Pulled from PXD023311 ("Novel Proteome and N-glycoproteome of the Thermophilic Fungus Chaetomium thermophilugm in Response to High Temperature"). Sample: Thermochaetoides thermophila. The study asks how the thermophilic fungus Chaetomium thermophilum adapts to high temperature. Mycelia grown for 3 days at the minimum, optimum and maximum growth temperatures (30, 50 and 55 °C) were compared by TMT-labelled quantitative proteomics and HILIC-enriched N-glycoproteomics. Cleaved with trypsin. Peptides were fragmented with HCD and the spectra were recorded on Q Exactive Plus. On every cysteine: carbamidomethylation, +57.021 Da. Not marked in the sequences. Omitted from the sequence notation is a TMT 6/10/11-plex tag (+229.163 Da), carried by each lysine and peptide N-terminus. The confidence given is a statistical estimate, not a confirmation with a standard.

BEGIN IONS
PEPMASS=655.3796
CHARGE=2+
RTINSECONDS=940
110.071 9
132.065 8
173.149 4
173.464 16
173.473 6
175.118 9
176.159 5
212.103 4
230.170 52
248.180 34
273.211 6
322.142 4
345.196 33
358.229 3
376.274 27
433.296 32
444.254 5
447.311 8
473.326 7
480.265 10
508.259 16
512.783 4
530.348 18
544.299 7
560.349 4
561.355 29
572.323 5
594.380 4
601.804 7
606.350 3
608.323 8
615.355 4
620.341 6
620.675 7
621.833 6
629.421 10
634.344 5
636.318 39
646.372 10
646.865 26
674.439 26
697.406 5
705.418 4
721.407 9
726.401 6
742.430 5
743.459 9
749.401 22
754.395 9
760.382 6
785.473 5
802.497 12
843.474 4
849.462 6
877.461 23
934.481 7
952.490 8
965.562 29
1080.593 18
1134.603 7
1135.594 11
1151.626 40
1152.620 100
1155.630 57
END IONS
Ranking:
  DYQLQGK (confidence 0.99)
Monoisotopic mass: 1308.7443 Da
Precursor error: +0.2 ppm
Intensity explained: 45%
Source protein: D-isomer specific 2-hydroxyacid dehydrogenase NAD-binding domain-containing protein (CTHT_0064520, G0SEP8)
Protein positions: 120-126
Taxon: Chaetomium thermophilum
Observed mass: 1308.745 Da
Ion assignments: 376.274 y1 +K, 433.296 y2 +G, 561.355 y3 +Q, 674.439 y4 +L, 802.497 y5 +Q, 965.562 y6 +Y, 345.196 b1 +D, 508.259 b2 +Y, 636.318 b3 +Q, 749.401 b4 +L, 877.461 b5 +Q, 934.481 b6 +G, 785.473 y5-NH3, 480.265 a2, 608.323 a3, 721.407 a4, 849.462 a5, 646.372 prec-H2O++, 646.865 prec-NH3++, 230.170 tag ion